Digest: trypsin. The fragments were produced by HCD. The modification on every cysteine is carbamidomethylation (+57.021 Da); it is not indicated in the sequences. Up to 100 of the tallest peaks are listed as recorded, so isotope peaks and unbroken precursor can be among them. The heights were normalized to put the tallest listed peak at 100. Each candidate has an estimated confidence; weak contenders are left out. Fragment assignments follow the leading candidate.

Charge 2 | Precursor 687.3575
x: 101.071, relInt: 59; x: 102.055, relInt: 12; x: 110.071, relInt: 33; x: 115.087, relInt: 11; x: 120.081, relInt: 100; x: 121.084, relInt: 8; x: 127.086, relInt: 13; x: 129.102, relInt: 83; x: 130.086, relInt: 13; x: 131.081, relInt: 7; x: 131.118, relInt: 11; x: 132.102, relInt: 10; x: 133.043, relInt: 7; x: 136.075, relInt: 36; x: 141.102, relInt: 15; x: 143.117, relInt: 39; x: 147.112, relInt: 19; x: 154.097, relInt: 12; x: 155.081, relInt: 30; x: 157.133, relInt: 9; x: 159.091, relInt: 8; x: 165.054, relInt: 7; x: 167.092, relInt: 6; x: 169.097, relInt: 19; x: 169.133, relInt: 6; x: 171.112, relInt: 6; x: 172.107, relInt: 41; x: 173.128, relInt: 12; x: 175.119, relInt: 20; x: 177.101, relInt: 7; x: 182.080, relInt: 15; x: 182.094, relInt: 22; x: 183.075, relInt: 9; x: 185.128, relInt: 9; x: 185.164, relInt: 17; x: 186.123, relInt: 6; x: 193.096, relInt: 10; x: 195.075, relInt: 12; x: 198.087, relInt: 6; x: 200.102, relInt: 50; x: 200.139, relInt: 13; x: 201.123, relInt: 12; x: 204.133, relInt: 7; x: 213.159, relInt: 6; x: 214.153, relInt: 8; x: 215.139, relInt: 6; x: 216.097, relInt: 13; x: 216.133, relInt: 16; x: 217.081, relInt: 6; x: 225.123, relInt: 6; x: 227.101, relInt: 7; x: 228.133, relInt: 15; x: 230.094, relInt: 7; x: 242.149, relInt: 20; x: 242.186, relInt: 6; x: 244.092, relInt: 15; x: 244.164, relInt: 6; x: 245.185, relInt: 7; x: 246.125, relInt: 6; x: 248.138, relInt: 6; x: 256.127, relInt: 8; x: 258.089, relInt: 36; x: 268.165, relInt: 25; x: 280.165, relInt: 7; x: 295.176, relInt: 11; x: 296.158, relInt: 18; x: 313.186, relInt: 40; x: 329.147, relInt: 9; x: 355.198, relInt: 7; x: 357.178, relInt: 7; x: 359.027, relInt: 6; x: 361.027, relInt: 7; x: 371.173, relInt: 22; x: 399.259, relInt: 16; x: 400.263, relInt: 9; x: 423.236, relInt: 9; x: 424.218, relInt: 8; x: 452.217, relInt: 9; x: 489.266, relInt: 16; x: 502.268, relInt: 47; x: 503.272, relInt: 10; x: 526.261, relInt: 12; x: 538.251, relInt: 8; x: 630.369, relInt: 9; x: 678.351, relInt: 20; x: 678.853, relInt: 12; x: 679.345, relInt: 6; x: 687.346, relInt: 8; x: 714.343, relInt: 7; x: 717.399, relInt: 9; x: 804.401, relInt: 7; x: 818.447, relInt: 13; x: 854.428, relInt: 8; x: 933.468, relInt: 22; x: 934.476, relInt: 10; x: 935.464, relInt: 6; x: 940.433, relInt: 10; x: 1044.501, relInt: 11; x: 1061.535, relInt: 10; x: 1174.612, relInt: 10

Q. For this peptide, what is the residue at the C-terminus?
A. Leucine or isoleucine, symbol L/I.

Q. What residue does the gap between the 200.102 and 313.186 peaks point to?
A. The separation is 113.084, consistent with leucine or isoleucine (L/I) at residue mass 113.084.

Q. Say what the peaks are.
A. 132.102: y1 | 245.185: y2 | 502.268: y4 | 630.369: y5 | 717.399: y6 | 818.447: y7 | 933.468: y8 | 1061.535: y9 | 1174.612: y10 | 200.102: b2 | 313.186: b3 | 1044.501: y9-NH3 | 182.094: b2-H2O | 183.075: b2-NH3 | 295.176: b3-H2O | 296.158: b3-NH3 | 423.236: b4-H2O | 424.218: b4-NH3 | 854.428: b8-H2O | 101.071: a1 | 172.107: a2 | 678.351: precursor-H2O^2 | 357.178: internal-LQD | 371.173: internal-PCL | 133.043: C(cam) immonium | 503.272: y4 13C | 678.853: precursor-H2O^2 13C | 934.476: y8 13C

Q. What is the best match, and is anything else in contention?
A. QALQDTSKPCLL
Probability correct: 99%
Competing matches: n/a